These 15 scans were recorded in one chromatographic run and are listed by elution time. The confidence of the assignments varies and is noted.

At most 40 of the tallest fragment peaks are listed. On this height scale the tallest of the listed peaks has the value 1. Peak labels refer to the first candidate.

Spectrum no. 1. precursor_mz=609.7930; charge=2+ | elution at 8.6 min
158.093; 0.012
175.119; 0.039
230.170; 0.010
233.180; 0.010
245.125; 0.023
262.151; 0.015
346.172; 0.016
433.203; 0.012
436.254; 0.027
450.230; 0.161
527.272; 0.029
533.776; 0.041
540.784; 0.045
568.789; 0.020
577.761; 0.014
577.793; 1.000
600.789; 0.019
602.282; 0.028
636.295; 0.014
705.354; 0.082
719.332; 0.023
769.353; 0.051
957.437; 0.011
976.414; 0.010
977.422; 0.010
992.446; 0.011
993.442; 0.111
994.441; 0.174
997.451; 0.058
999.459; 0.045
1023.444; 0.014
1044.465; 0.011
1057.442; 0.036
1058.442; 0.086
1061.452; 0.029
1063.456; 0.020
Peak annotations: 577.793: prec-64^2, 450.230: y4, 705.354: b4-64, 769.353: b4, 175.119: y1, 436.254: b1, 245.125: y2-17, 719.332: y7-64, 600.789: prec-18^2, 346.172: y3-17, 262.151: y2, 636.295: y6, 433.203: y4-17, 158.093: y1-17, 957.437: b6, 1044.465: b7
Top candidate: [TMTpro]-MM[Oxidation]ADSTSR
How sure: 0.95
Modifications: a TMTpro tag on the N-terminus and oxidation on M2; Elemental formula: C41[13C]7H84N12[15N]2O18S2; Explained intensity: 65%; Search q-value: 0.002

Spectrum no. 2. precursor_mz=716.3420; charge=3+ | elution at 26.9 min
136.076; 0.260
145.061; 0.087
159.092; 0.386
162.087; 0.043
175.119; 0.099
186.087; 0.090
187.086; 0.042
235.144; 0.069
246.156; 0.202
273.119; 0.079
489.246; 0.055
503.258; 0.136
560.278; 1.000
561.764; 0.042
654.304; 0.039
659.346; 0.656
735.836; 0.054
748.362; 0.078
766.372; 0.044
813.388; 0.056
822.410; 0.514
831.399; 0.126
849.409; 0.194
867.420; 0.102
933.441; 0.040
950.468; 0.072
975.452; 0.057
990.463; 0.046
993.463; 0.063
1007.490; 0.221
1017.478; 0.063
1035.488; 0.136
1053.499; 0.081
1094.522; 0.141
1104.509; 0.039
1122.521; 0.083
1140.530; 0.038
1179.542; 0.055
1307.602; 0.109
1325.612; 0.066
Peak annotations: 849.409: b5-18, 867.420: b5, 175.119: y1, 1122.521: y9, 993.463: y8, 975.452: y8-18, 1179.542: y10, 561.764: y9^2, 1104.509: y9-18
Top candidate: [TMTpro]-QMTSDVGELVTEC[Carbamidomethyl]ESR with an M+2 precursor
How sure: 0.50

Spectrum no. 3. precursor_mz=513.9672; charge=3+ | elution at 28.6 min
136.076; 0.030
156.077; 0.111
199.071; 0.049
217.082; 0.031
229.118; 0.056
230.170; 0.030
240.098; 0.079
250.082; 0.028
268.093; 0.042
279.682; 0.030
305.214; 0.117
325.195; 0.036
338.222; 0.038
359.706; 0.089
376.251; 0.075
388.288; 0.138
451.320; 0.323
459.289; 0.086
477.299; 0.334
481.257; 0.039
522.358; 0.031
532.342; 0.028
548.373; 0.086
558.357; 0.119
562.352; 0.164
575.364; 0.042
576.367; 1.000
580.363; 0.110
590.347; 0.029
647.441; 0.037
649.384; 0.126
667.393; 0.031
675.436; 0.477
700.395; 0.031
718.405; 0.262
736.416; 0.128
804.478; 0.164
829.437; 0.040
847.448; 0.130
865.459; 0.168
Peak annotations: no assignments
Top candidate: unassigned

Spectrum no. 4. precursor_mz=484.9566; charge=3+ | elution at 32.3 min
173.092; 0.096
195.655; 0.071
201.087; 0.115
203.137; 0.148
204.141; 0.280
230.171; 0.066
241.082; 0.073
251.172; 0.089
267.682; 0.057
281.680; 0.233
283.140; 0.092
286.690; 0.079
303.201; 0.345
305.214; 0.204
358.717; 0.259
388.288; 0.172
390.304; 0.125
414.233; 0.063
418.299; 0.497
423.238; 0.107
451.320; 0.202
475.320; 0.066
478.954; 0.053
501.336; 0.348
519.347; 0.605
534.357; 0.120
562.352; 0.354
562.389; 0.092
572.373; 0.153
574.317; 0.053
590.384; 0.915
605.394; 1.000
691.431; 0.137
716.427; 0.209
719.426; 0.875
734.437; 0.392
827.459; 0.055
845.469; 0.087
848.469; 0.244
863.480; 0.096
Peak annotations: 605.394: y3, 590.384: b3, 719.426: b4, 519.347: b2, 418.299: b1, 734.437: y4, 501.336: b2-18, 303.201: y3^2, 358.717: y4-18^2, 848.469: b5, 716.427: y4-18, 305.214: tag ion, 451.320: y1, 572.373: b3-18, 691.431: a4, 390.304: a1, 534.357: y2, 201.087: internal-AE, 423.238: y5-18^2, 173.092: internal-TA, 863.480: y5, 562.389: a3, 845.469: y5-18, 267.682: y2^2, 478.954: prec-18^3
Top candidate: [TMTpro]-ITAEEAT[Dehydrated]K[TMTpro]
How sure: 0.90
Modifications: a TMTpro tag on the N-terminus, dehydration on T7 and a TMTpro tag on K8; Elemental formula: C52[13C]14H111N11[15N]4O20; Explained intensity: 79%; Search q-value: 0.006

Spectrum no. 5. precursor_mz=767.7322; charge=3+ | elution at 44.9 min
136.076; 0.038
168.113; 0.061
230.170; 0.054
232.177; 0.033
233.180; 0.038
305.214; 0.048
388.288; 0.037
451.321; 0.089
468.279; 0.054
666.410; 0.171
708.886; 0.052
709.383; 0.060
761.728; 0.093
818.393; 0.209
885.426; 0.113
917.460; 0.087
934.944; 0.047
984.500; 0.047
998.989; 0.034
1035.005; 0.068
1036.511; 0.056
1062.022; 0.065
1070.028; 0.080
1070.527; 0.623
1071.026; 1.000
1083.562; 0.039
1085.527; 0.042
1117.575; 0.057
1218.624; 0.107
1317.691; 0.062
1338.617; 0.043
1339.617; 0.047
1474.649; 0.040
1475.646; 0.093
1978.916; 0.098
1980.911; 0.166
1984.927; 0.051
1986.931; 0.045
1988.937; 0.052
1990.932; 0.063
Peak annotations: 666.410: y3, 885.426: b5, 1218.624: y9, 761.728: prec-18^3, 451.321: y1, 917.460: y15^2, 1317.691: y10, 709.383: y11^2 isotope, 1117.575: y8, 468.279: b1, 708.886: y11^2, 305.214: tag ion, 984.500: b6, 1083.562: b7, 136.076: imm. Y
Top candidate: [TMTpro]-YSNSEVVTGSGLDSQK[TMTpro] + a sodium ion in place of a proton (+21.982 Da) (site open)
How sure: 0.40

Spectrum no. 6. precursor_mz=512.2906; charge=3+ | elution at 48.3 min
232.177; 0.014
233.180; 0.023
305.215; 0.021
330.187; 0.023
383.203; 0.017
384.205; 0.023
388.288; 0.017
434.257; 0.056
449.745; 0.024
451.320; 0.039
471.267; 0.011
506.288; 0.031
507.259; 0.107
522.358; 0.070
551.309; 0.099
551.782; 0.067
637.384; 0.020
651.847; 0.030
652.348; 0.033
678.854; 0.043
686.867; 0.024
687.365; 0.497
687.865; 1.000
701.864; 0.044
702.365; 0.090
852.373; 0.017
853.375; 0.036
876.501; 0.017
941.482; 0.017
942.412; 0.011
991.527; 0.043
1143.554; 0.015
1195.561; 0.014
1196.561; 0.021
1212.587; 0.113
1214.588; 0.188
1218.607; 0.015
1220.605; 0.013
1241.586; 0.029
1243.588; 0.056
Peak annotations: 551.309: y7^2, 522.358: y2, 434.257: b1, 451.320: y1, 506.288: prec-18^3, 330.187: y3^2, 305.215: tag ion, 876.501: b5
Top candidate: [TMTpro]-EISIEDAK[TMTpro] with a sodium ion in place of a proton (+21.982 Da); the site is not settled
How sure: 0.40

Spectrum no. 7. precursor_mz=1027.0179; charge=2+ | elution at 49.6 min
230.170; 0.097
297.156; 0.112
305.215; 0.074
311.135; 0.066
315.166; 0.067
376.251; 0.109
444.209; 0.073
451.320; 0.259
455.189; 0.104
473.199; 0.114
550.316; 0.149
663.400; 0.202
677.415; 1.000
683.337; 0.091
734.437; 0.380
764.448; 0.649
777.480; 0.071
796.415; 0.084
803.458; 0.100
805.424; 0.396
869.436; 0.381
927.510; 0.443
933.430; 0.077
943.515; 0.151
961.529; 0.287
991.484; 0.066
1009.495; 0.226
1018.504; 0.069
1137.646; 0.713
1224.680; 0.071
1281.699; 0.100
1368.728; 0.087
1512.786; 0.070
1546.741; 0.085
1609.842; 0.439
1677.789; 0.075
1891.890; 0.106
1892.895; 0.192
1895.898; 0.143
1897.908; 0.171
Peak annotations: 376.251: b1, 1546.741: y15, 933.430: b7-17, 1677.789: y16, 305.215: tag ion, 1018.504: prec-17^2
Top candidate: [TMTpro]-AMGSQGNLSAEVEQATR
How sure: 0.60

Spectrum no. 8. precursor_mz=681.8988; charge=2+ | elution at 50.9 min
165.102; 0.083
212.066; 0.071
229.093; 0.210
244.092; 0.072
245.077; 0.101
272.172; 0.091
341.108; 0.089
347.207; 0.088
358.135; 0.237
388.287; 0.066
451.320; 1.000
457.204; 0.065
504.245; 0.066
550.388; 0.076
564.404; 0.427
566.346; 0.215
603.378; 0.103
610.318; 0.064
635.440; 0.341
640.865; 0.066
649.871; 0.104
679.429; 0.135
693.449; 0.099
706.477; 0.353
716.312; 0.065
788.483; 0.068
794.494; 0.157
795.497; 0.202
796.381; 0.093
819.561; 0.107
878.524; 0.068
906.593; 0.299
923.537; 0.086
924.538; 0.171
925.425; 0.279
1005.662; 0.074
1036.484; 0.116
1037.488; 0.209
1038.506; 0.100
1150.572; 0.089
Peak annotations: 451.320: y1, 564.404: y2, 706.477: y4, 635.440: y3, 906.593: y6, 358.135: b3, 229.093: b2, 819.561: y5, 341.108: b3-17, 1005.662: y7, 244.092: internal-NE, 212.066: b2-17, 457.204: b4
Top candidate: NNEVSLAALK[TMTpro]
How sure: 0.99
Modifications: a TMTpro tag on K10; Elemental formula: C53[13C]7H104N14[15N]2O19; Explained intensity: 52%; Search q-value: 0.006

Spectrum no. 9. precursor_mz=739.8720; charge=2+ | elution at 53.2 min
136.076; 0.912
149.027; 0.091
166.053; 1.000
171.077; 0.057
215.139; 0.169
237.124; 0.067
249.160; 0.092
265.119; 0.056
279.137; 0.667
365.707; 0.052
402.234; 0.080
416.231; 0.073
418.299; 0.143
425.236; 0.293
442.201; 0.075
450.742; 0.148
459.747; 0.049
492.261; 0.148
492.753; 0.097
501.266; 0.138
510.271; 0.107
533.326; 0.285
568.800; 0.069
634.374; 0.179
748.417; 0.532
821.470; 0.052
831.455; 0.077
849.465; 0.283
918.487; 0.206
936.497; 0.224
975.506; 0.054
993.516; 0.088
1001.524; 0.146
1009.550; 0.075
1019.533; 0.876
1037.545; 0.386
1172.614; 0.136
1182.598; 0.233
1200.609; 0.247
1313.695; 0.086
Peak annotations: 166.053: y1, 136.076: imm. Y, 1019.533: b7-18, 279.137: y2, 748.417: b4, 1037.545: b7, 533.326: b2, 849.465: b5, 1200.609: b8, 1182.598: b8-18, 936.497: b6, 918.487: b6-18, 634.374: b3, 215.139: y2-64, 418.299: b1, 1172.614: a8, 1313.695: b9, 831.455: b5-18, 1009.550: a7, 442.201: y3, 237.124: internal-TY-28, 265.119: internal-TY, 821.470: a5
Top candidate: [TMTpro]-LDTNTSTYLM[Oxidation]
How sure: 0.99
Modifications: a TMTpro tag on the N-terminus and oxidation on M10; Elemental formula: C57[13C]7H104N12[15N]2O23S; Explained intensity: 80%; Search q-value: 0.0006

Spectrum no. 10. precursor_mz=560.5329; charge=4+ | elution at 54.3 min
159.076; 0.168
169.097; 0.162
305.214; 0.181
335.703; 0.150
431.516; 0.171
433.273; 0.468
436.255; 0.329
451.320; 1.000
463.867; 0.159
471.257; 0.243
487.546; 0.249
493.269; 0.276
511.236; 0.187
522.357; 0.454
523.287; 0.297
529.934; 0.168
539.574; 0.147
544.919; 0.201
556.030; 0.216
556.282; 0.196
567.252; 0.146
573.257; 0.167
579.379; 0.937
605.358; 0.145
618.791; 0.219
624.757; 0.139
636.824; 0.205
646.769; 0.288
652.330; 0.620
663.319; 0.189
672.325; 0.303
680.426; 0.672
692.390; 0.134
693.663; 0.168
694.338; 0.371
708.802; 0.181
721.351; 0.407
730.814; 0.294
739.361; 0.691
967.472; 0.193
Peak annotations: 451.320: y1, 579.379: y3, 739.361: b4, 680.426: y4, 652.330: b3, 522.357: y2, 721.351: b4-18, 694.338: y11^2, 436.255: b1, 523.287: b2, 556.030: prec-18^4, 636.824: y10^2, 556.282: prec-17^4, 967.472: b6, 305.214: tag ion, 159.076: internal-TG, 169.097: internal-PA
Top candidate: [TMTpro]-MSESLDTADPAVTGAK[TMTpro] plus a calcium ion in place of two protons (+37.947 Da), site not determined
How sure: 0.90

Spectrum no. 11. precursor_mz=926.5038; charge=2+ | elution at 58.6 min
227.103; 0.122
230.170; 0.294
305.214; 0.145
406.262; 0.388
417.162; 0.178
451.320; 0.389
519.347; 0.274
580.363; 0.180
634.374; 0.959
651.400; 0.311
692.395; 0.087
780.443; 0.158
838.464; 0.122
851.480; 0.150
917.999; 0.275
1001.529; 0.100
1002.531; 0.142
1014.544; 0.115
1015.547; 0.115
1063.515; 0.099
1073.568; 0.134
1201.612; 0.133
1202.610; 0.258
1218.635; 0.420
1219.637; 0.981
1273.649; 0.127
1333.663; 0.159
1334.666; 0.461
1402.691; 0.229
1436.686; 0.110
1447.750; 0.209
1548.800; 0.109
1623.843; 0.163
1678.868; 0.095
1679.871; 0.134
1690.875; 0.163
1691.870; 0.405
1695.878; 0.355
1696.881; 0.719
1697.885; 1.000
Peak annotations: 634.374: b3, 1218.635: y8, 451.320: y1, 406.262: b1, 651.400: y3, 917.999: prec-17^2, 519.347: b2, 580.363: y2, 1333.663: y9, 780.443: y4, 851.480: y5, 305.214: tag ion, 1201.612: b8, 838.464: b5, 1015.547: y6 isotope, 1014.544: y6, 1001.529: b6
Top candidate: [TMTpro]-TLN[Deamidated]GFYAEAEK[TMTpro]
How sure: 0.99
Modifications: a TMTpro tag on the N-terminus, deamidation on N3 and a TMTpro tag on K11; Elemental formula: C72[13C]14H132N14[15N]4O26; Explained intensity: 40%; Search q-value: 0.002

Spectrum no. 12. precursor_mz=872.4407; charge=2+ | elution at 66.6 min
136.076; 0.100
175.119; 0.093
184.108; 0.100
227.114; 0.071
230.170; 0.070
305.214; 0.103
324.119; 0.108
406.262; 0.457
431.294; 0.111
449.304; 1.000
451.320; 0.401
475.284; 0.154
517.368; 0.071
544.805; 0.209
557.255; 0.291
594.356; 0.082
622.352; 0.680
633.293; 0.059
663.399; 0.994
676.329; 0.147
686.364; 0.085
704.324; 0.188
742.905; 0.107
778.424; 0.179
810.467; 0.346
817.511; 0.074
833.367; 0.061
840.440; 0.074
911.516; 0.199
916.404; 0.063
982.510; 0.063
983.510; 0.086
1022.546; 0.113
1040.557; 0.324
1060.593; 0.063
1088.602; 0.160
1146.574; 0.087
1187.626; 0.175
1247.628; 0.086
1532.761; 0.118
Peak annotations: 663.399: y3, 406.262: b1, 451.320: y1, 810.467: y4, 1040.557: y6, 557.255: b2, 911.516: y5, 704.324: b3, 1187.626: y7, 676.329: a3, 1022.546: y6-18, 305.214: tag ion, 916.404: b5-18, 833.367: b4
Top candidate: [TMTpro]-TC[Trioxidation]FETFPDK[TMTpro]
How sure: 0.90
Modifications: a TMTpro tag on the N-terminus, trioxidation on C2 and a TMTpro tag on K9; Elemental formula: C65[13C]14H120N12[15N]4O25S; Explained intensity: 49%; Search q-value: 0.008

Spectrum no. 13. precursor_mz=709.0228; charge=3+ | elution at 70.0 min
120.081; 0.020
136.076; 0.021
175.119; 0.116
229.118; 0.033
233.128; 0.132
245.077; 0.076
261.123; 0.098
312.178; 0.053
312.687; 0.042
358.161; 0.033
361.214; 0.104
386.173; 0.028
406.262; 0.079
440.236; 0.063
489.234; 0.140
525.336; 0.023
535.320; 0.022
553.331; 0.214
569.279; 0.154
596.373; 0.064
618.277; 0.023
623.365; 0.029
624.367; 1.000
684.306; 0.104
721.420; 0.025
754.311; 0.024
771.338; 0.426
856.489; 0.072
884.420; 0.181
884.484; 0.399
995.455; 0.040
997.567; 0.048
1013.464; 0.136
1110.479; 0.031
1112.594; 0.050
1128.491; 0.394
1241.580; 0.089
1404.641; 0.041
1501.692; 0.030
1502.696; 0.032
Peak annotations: 624.367: b3, 771.338: y6, 884.484: b5, 1128.491: y9, 553.331: b2, 884.420: y7, 569.279: y4, 489.234: internal-PYID, 1013.464: y8, 233.128: internal-PY-28, 175.119: y1, 684.306: y5, 261.123: internal-PY, 1241.580: y10, 406.262: b1, 245.077: internal-DE, 856.489: a5, 596.373: a3, 440.236: y3, 312.178: y2, 1112.594: b7, 997.567: b6, 1404.641: y11, 995.455: y8-18, 358.161: internal-IDE, 229.118: internal-ID, 1502.696: y12 isotope, 1110.479: y9-18, 1501.692: y12, 386.173: y6^2, 721.420: b4, 754.311: y6-17, 525.336: a2, 618.277: internal-PYIDE, 535.320: b2-18, 136.076: imm. Y, 120.081: imm. F
Top candidate: [TMTpro]-TFAPYIDELSDEQHR
How sure: 0.99
Modifications: a TMTpro tag on the N-terminus; Elemental formula: C88[13C]7H142N22[15N]2O31; Explained intensity: 96%; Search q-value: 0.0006

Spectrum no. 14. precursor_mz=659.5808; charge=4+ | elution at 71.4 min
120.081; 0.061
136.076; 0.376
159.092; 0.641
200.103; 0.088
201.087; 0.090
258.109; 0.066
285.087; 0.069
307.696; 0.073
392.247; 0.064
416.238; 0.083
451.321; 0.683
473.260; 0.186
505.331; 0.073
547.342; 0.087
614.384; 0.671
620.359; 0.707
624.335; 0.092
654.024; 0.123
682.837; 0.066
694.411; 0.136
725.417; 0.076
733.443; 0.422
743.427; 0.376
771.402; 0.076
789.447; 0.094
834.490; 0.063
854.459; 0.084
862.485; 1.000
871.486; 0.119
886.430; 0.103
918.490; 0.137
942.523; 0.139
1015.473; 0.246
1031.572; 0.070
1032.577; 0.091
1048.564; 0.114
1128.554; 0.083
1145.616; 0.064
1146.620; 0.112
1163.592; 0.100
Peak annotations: 862.485: b5, 620.359: b3, 451.321: y1, 614.384: y2, 159.092: imm. W, 733.443: b4, 136.076: imm. Y, 743.427: y3, 942.523: y5, 871.486: y4, 1048.564: b6, 1163.592: b7, 201.087: internal-EA, 200.103: internal-AQ, 854.459: y4-17, 725.417: y3-18, 505.331: b2, 307.696: y2^2, 258.109: internal-QE, 392.247: b1, 834.490: a5
Top candidate: [TMTpro]-SLDLEWDNSEAEAQEYK[TMTpro]
How sure: 0.99
Modifications: a TMTpro tag on the N-terminus and a TMTpro tag on K17; Elemental formula: C103[13C]14H177N23[15N]4O41; Explained intensity: 75%; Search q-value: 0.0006

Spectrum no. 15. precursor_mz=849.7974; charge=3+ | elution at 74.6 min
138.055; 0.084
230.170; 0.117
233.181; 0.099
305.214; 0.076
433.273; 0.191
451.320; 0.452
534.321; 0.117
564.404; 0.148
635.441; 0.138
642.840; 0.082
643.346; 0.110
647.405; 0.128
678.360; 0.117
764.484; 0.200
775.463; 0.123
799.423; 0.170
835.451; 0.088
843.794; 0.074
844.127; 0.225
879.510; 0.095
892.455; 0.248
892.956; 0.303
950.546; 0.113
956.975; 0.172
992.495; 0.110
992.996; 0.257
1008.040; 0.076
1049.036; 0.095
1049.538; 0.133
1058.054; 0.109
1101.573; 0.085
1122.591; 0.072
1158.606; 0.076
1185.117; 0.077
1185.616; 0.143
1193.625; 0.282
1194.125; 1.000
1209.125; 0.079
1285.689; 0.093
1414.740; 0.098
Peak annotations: no assignments
Top candidate: no confident match

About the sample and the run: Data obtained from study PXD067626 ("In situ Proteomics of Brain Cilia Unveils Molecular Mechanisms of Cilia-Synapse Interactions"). Organism: Mus musculus. Experimental condition: extract: streptavidin-enriched biotinylated proteins; fraction: fraction 4. Proteolysis was carried out with trypsin. Tandem mass spectra were obtained by HCD.